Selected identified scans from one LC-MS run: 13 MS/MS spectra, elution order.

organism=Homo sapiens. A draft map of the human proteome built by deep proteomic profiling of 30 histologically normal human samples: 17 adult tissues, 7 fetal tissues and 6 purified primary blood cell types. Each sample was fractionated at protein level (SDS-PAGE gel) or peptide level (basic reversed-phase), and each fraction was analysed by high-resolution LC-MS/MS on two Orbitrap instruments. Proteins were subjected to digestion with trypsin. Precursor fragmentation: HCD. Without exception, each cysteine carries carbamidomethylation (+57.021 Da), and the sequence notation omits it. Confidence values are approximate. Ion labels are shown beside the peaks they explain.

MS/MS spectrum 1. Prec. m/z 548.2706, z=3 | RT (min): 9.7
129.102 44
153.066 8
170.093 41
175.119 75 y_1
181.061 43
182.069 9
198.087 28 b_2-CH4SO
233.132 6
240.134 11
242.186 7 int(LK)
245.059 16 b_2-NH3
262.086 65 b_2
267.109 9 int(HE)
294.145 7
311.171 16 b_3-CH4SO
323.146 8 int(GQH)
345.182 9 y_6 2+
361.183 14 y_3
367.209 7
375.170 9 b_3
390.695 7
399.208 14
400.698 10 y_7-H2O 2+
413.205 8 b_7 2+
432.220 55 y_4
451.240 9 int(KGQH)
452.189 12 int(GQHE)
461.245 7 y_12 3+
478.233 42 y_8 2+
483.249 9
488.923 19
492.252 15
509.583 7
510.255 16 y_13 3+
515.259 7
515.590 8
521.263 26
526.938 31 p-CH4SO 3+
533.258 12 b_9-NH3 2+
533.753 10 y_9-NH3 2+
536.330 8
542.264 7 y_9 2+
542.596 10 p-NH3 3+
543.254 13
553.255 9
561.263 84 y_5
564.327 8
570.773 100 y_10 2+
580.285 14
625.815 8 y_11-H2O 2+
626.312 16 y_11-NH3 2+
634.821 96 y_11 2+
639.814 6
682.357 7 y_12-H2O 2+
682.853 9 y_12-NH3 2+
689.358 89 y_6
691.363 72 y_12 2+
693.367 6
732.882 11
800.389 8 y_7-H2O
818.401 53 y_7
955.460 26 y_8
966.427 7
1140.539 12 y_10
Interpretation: NM[Oxidation]LKGQHEKEAADR - very high
Modified residues: oxidation on M2
Molecular formula: C66H111N23O24S
Monoisotopic mass: 1641.7893 Da
Taxon: Homo sapiens
Residues whose order the peaks leave open: A12-D13

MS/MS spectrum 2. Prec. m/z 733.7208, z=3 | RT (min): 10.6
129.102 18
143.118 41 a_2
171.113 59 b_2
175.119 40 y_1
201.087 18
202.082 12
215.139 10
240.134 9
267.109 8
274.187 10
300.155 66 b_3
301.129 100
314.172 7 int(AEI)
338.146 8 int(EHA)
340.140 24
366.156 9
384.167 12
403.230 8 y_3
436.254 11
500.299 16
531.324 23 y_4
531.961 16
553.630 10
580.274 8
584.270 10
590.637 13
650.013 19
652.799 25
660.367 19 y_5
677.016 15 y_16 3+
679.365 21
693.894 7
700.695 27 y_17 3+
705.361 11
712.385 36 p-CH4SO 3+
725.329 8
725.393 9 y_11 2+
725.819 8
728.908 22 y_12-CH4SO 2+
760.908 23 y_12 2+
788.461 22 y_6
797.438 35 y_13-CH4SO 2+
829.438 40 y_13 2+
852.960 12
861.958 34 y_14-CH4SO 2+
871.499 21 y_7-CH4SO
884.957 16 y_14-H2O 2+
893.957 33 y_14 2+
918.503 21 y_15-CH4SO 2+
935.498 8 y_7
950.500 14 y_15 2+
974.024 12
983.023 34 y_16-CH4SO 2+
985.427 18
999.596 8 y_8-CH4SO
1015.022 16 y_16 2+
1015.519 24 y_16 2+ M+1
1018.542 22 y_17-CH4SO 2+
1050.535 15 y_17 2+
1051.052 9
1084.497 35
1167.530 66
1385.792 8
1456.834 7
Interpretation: VAEIEHAEKEKM[Oxidation]KEKVER - very high
Modified residues: oxidation on M12
Molecular formula: C93H159N27O32S
Monoisotopic mass: 2198.1365 Da
Taxon: Homo sapiens
Residues whose order the peaks leave open: E8-K11, V16-E17

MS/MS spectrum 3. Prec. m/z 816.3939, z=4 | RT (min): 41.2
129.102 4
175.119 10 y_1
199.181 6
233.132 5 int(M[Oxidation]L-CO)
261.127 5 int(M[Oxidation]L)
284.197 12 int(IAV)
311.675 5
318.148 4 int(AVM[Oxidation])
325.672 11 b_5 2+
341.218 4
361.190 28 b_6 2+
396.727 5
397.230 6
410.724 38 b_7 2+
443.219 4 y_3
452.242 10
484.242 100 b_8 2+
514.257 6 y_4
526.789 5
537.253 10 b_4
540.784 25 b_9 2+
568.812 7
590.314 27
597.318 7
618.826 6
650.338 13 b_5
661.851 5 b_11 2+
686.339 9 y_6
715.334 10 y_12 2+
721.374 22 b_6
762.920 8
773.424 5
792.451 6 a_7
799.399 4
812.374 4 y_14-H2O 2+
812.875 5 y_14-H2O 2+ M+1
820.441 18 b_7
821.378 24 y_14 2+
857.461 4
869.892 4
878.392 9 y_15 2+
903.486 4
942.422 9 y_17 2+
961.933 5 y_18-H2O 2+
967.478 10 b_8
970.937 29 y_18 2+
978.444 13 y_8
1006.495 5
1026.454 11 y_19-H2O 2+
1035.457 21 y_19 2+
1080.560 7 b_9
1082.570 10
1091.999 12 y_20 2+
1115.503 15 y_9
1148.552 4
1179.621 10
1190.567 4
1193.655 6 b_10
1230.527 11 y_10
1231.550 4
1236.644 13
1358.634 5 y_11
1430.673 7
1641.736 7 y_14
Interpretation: NRHEIAVM[Oxidation]LLEGGANPDAKDHYEATAMHR - very high
Modified residues: oxidation on M8
Molecular formula: C137H216N44O45S2
Monoisotopic mass: 3261.5408 Da
Taxon: Homo sapiens
Residues whose order the peaks leave open: N1-E4, G13-A14, P16-D17, Y22-E23, A24-T25, M27-H28

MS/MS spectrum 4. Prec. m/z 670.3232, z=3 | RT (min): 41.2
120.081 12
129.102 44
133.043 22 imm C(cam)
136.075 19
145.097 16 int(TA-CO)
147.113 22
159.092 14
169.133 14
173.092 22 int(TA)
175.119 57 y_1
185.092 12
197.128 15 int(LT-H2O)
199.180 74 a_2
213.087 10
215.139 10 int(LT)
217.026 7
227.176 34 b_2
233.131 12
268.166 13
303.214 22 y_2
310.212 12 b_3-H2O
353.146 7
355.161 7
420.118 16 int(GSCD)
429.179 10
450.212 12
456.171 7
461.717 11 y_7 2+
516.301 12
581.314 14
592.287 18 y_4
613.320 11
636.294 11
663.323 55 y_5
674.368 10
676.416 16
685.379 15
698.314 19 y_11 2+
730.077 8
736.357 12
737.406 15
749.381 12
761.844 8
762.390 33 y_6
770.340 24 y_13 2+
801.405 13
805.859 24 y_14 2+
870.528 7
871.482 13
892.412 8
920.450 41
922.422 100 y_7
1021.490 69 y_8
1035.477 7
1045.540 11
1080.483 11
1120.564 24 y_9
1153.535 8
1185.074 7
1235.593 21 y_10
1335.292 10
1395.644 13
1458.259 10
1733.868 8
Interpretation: ILTAAGSCDVVCVACEKR - very high
Modified residues: only the fixed ones
Molecular formula: C81H141N25O28S3
Monoisotopic mass: 2007.9540 Da
Taxon: Homo sapiens
Residues whose order the peaks leave open: T3-A4, G6-S7, C15-E16

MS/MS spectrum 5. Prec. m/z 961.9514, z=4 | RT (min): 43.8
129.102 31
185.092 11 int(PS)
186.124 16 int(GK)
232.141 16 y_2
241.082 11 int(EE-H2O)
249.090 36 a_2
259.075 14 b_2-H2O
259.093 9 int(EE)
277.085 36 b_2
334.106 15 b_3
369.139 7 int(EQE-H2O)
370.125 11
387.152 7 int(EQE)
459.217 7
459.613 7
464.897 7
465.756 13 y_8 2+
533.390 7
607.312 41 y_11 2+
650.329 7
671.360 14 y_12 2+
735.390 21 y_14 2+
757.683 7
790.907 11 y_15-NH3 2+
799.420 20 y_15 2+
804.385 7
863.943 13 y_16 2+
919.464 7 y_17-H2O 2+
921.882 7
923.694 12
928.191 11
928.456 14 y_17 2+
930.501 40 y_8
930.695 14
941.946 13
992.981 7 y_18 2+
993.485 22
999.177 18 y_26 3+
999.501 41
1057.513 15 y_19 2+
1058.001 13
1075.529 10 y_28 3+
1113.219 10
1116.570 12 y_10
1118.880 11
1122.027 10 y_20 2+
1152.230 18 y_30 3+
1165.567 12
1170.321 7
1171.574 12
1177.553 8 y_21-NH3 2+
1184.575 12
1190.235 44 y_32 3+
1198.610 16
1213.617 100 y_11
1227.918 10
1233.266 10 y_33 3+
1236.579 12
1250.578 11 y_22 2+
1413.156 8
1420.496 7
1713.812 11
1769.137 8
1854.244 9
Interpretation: M[Oxidation]EGGTENDLRILEQEEEEEQAGKPGEPSKKEEGR - very high
Modified residues: oxidation on M1
Molecular formula: C156H254N46O65S
Monoisotopic mass: 3843.7705 Da
Taxon: Homo sapiens
Residues whose order the peaks leave open: T5-E6, N7-D8, L9-L12, E13-Q14, A21-G22, G25-E26, P27-E32, G33-R34

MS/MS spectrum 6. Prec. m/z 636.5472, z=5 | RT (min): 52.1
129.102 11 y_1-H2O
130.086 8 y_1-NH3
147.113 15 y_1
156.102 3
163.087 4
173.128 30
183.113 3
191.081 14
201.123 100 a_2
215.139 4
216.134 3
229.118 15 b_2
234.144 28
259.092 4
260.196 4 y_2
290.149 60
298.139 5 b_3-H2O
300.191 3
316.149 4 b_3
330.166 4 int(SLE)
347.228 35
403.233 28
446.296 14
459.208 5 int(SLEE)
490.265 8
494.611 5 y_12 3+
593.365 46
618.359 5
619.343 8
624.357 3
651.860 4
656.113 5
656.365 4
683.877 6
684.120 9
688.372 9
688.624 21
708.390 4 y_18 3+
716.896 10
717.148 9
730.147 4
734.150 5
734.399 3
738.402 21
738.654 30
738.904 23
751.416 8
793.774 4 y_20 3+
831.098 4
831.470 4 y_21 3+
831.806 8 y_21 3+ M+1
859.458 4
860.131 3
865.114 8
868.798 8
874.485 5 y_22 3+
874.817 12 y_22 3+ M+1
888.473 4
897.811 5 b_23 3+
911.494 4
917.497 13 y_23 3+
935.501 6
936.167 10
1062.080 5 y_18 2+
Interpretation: DLSLEEIQKKLEAAEERRKSHEAEVLK - high
Modified residues: none
Molecular formula: C136H232N40O47
Monoisotopic mass: 3177.6994 Da
Taxon: Homo sapiens
Residues whose order the peaks leave open: D1-L2, Q8-K9, K10-E15, E16-A23, E24-V25

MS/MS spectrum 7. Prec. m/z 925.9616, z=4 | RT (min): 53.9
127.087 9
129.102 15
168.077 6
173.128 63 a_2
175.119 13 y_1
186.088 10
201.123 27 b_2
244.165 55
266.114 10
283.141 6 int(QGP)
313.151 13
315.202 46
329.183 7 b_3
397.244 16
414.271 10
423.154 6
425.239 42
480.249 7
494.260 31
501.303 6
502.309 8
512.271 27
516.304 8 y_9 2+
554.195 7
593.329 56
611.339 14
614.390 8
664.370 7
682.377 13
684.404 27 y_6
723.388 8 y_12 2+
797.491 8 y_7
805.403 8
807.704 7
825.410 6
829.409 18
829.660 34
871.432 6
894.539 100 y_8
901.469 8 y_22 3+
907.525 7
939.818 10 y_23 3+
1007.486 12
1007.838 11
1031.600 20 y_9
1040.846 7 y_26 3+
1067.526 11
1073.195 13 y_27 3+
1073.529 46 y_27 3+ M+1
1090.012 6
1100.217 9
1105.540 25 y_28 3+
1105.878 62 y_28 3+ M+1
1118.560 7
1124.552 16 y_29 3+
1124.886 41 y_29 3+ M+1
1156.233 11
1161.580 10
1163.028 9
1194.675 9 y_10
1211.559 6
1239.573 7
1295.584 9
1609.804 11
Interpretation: TVQGPPTSDDIFEREYKYGAHNYHPLPVALER isolated at M+1 - high
Modified residues: none
Molecular formula: C167H247N45O51
Monoisotopic mass: 3698.8118 Da
Taxon: Homo sapiens
Residues whose order the peaks leave open: T1-V2, T7-D9, I11-A20, H21-N22, P27-E31

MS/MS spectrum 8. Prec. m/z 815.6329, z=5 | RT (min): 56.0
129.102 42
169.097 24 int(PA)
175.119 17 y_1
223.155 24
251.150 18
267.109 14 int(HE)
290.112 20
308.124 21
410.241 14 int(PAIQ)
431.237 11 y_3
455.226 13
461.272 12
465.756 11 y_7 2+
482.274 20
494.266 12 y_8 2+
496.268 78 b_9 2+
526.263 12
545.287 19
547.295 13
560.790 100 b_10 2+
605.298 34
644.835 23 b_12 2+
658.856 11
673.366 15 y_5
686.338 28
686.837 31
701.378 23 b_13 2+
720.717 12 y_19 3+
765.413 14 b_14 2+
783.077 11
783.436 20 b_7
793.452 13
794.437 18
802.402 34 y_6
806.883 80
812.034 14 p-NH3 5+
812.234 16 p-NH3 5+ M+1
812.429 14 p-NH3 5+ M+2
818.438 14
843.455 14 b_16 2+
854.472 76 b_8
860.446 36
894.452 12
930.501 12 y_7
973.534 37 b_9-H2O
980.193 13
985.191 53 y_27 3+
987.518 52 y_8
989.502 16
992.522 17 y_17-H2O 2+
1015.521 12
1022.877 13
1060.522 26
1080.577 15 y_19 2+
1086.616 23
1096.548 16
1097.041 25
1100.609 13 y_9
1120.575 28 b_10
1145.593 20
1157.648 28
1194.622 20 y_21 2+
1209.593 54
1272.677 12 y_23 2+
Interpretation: RLEAELAAHEPAIQGVLDTGKKLSDDNTIGKEEIQQR isolated at M+1 - high
Modified residues: none
Molecular formula: C173H290N52O61
Monoisotopic mass: 4072.1189 Da
Taxon: Homo sapiens
Residues whose order the peaks leave open: R1-A7, P11-A12, G15-V16, L17-D18, T19-T28, E33-I34

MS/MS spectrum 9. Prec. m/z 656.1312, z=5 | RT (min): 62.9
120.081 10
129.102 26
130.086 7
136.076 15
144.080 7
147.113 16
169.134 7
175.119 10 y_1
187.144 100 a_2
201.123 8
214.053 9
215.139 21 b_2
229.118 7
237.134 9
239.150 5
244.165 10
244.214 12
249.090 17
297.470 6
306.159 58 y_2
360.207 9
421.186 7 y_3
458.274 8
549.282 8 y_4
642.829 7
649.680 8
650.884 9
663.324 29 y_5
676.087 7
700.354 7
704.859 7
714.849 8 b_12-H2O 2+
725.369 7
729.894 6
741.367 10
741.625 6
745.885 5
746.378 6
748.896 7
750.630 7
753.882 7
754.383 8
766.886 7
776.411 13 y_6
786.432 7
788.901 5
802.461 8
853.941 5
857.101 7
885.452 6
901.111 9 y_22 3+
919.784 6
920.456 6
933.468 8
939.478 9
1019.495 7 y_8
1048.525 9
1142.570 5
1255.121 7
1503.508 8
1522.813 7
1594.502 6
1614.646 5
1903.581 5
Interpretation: TITM[Oxidation]LDEQKEQLNRIEEGLDQINKDMR - high
Modified residues: oxidation on M4
Molecular formula: C135H230N40O50S2
Monoisotopic mass: 3275.6126 Da
Taxon: Homo sapiens
Residues whose order the peaks leave open: T1-I2, T3-L5, D6-L19, D20-Q21

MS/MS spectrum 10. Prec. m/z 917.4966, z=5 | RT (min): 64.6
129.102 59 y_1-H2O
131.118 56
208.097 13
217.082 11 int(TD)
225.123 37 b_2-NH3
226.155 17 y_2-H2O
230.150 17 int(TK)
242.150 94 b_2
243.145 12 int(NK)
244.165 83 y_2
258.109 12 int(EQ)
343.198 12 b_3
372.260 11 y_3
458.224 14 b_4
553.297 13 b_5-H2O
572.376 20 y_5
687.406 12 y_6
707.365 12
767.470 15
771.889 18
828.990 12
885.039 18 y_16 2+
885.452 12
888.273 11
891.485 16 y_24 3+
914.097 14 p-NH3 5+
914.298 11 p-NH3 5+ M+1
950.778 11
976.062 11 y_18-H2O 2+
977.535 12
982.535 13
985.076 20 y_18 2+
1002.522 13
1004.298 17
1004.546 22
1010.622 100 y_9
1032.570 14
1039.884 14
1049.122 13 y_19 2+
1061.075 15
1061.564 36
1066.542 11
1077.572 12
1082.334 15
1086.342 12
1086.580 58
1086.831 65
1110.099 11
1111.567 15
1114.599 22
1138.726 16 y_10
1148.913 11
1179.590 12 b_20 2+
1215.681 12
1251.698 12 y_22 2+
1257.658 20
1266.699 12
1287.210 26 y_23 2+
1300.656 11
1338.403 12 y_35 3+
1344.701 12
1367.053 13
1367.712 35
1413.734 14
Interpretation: LQTDISELENRELLEQVAEFEKAEITSSNKKPILDVTKPK - high
Modified residues: none
Molecular formula: C201H336N52O69
Monoisotopic mass: 4582.4382 Da
Taxon: Homo sapiens
Residues whose order the peaks leave open: L1-Q2, S6-Q16, E19-F20, A23-E24, I25-K30, P32-L34, V36-T37, P39-K40

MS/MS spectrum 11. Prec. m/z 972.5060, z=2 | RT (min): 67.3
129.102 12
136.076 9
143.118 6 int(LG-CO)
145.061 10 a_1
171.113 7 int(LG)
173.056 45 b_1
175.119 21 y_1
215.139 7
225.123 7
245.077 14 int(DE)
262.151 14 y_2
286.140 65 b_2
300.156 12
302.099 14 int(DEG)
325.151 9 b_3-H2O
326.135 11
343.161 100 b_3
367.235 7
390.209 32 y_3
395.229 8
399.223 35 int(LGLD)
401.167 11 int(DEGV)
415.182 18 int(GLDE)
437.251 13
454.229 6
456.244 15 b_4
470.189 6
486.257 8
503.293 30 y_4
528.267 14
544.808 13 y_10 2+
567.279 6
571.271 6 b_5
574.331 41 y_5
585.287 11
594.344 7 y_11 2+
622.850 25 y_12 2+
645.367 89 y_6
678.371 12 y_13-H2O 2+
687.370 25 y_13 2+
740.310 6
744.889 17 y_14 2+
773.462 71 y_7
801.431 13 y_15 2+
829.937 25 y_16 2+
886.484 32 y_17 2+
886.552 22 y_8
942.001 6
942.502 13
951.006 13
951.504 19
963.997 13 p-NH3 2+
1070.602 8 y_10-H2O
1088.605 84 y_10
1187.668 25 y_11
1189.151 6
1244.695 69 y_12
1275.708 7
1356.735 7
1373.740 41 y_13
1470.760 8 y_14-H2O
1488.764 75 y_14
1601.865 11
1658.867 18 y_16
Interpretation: [Carbamyl]-ELGLDEGVDSLKAAIQSR - very high
Modified residues: carbamylation on the N-terminus
Molecular formula: C81H138N24O31
Monoisotopic mass: 1942.9960 Da
Taxon: Homo sapiens
Residues whose order the peaks leave open: D9-S10

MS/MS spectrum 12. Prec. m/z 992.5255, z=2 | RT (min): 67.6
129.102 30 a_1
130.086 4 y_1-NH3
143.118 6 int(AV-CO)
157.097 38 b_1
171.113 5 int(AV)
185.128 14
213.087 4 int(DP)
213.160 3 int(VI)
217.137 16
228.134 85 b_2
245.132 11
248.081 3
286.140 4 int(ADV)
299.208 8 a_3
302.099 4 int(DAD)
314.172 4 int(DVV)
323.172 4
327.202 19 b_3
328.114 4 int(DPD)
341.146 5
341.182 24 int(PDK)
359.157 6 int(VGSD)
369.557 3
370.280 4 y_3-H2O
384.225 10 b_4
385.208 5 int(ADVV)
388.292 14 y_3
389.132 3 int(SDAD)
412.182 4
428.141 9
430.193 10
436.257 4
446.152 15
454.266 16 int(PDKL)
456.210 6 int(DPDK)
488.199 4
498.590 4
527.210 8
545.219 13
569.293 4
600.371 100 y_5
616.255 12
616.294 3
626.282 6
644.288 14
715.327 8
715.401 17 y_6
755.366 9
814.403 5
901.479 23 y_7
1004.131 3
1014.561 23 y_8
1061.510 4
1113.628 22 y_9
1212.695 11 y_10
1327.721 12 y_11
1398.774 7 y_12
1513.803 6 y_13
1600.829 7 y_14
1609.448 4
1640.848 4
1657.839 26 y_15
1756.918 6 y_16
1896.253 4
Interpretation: [Carbamyl]-IAVGSDADVVIWDPDKLK - very high
Modified residues: carbamylation on the N-terminus
Molecular formula: C89H142N22O29
Monoisotopic mass: 1983.0313 Da
Taxon: Homo sapiens
Residues whose order the peaks leave open: P14-D15, K16-K18

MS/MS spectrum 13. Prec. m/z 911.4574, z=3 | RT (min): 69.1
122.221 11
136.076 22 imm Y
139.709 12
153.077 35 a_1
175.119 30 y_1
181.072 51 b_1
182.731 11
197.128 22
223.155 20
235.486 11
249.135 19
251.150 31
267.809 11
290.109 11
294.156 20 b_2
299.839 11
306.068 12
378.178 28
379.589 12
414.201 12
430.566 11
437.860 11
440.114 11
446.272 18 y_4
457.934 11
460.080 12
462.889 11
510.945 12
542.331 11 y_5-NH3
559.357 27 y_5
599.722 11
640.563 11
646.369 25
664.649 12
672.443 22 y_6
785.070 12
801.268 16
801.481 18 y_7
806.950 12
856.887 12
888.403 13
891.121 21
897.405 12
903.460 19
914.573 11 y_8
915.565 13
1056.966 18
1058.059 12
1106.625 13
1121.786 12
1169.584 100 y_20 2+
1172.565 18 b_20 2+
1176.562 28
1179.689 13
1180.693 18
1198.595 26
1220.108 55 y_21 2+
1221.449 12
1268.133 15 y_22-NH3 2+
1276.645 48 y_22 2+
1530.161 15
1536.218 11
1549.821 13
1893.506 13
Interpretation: [Carbamyl]-HLTPTGREFEGEEEYLEILGITR - high
Modified residues: carbamylation on the N-terminus
Molecular formula: C120H186N32O41
Monoisotopic mass: 2731.3453 Da
Taxon: Homo sapiens
Residues whose order the peaks leave open: P4-Y15, I21-T22